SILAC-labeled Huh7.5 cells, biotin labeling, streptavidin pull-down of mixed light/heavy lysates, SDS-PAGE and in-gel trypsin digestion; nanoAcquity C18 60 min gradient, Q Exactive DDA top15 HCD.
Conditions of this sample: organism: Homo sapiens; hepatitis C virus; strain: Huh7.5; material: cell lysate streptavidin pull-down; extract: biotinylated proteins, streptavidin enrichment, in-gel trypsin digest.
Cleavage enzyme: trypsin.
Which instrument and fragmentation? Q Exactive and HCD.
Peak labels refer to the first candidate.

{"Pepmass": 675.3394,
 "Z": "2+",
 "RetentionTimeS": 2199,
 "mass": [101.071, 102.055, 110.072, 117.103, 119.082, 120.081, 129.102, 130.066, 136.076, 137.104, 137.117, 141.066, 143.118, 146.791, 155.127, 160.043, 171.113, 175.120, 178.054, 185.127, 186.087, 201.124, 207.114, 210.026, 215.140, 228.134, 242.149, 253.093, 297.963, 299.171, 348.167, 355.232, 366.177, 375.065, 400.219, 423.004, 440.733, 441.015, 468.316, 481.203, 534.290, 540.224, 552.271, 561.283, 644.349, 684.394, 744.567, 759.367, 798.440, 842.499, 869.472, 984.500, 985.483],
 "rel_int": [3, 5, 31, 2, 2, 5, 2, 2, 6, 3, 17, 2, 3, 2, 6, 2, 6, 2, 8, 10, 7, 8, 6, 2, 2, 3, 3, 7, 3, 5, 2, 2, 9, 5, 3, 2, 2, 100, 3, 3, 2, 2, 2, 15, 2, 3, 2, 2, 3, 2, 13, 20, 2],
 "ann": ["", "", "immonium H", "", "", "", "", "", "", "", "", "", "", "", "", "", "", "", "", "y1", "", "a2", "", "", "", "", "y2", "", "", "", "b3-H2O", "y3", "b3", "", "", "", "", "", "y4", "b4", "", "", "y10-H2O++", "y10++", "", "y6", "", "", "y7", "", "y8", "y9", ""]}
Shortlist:
  DLHDANTDLIGR[+10.0083] | 0.99
Elemental formula: C49[13C]6H90N14[15N]4O21; Calculated mass: 1348.6611 Da; Mass error: +2.4 ppm; Intensity explained: 34%; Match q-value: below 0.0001; Neutral mass: 1348.664 Da; Order taken from the database: D1-L2, T7-D8